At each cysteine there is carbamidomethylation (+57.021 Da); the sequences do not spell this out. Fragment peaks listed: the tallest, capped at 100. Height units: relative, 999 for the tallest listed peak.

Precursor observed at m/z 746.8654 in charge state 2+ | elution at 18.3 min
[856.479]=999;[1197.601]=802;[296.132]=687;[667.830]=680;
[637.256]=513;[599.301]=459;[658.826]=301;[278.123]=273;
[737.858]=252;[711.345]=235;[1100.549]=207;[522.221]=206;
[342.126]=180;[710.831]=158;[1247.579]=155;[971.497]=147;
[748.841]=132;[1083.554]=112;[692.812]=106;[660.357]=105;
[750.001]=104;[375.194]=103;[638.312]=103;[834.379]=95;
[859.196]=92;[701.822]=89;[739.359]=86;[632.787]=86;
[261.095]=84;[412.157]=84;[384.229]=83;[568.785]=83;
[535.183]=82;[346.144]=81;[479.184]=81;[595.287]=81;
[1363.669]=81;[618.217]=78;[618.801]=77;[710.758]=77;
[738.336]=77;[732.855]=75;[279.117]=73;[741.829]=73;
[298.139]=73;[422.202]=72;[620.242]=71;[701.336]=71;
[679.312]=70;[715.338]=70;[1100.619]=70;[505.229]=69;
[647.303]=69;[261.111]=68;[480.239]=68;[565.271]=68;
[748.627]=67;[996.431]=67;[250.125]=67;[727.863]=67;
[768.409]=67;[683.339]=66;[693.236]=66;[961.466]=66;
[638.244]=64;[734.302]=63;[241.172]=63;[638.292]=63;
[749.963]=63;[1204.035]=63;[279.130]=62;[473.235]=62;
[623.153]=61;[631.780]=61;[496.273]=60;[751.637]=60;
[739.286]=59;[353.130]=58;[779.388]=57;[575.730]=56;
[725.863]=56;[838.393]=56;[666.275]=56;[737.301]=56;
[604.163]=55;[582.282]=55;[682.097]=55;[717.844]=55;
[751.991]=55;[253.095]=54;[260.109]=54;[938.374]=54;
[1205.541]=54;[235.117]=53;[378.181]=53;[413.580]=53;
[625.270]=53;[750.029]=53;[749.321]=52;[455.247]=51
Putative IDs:
* ASHPEDPVSVVEAR | confident
Modifications: none
Elemental formula: C63H101N19O23
Precursor error: -10.4 ppm
Explained intensity: 53%
Bonds covered: 10 of 13
Order taken from the database: S9-V11, A13-R14
Peak assignments: 235.117 is int. HP | 278.123 is b3-18 | 296.132 is b3 | 342.126 is int. PED | 375.194 is y3 | 479.184 is int. HPED | 522.221 is b5 | 599.301 is y11^2 | 637.256 is b6 | 658.826 is y12-18^2 | 660.357 is y6 | 667.830 is y12^2 | 711.345 is y13^2 | 734.302 is b7 | 737.858 is p-18^2 | 856.479 is y8 | 971.497 is y9 | 1100.549 is y10 | 1197.601 is y11 | 1247.579 is b12

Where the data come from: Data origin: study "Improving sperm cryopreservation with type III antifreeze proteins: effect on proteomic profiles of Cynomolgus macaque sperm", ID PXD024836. Conditions of this sample: organism: Macaca fascicularis; material: sperm. Digestion protease: trypsin. The mass spectrometer used for acquisition was timsTOF Pro.